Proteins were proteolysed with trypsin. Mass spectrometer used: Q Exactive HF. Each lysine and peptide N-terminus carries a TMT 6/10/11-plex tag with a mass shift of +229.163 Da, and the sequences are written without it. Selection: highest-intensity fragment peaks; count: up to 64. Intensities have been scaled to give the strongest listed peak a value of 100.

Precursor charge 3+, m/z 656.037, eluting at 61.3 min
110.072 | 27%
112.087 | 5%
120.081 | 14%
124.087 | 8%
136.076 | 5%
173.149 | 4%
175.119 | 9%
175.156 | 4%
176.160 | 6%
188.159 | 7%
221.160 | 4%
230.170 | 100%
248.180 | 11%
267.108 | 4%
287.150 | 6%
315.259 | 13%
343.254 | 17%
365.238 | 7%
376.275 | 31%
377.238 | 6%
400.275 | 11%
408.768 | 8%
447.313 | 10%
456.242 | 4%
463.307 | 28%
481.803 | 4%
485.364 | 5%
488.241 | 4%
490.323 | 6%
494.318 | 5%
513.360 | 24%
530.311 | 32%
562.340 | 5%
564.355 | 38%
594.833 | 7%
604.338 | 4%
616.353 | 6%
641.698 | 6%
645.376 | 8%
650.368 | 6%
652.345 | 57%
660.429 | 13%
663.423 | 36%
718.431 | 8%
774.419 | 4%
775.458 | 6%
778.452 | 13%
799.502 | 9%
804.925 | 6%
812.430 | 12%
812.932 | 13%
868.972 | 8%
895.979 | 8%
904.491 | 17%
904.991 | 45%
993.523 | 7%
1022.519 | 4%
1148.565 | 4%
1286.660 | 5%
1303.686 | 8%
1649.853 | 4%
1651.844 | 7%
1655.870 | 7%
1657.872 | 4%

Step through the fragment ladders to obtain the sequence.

The precursor at m/z 656.037 with charge 3+ has a neutral mass of 1965.089 Da.

y ladder, read from the C-terminal end, beginning with water plus a proton (19.018):
y1 376.275: +357.257 = K(+229.16)
y2 463.307: +87.032 = S
y3 564.355: +101.048 = T
y4 663.423: +99.068 = V
y5 778.452: +115.029 = D
y7 1022.519: +244.067 = a gap consistent with D + E
The last y ion falls 943.58 short of MH+, which corresponds to a gap, not read here

b ions read from the N-terminal end; the starting point is a proton (1.007):
b1 343.254: +342.247 = L/I with the terminal +229.16
b2 400.275: +57.021 = G
b3 513.360: +113.085 = L/I
b4 660.429: +147.069 = F
b? 1303.686: +643.257 = a gap, not read here

From b 660.429, y 1022.519 and the neutral mass: 284.16 = a gap consistent with Q + R

From these steps alone: LGLF[284.16 Da][244.067 Da]DVTSK. Each L may be isoleucine.

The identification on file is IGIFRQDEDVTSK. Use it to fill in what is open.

RQ accounts for the 284.16 gap (calc. 284.160).
DE accounts for the 244.067 gap (calc. 244.070).
Peptide mass: 1965.094 Da (calculated).

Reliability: 0.99
Assignments:
230.170,tag ion
652.345,b9(2+)
564.355,y3
663.423,y4
530.311,b7(2+)
376.275,y1
463.307,y2
513.360,b3
343.254,b1
120.081,immonium F
315.259,a1
812.932,y12(2+) 13C
660.429,b4
778.452,y5
812.430,y12(2+)
400.275,b2
799.502,b5-NH3
1303.686,b9
408.768,b5(2+)
594.833,b8(2+)
650.368,precursor-NH3(3+)
485.364,a3
112.087,immonium R-NH3
1286.660,b9-NH3
1022.519,y7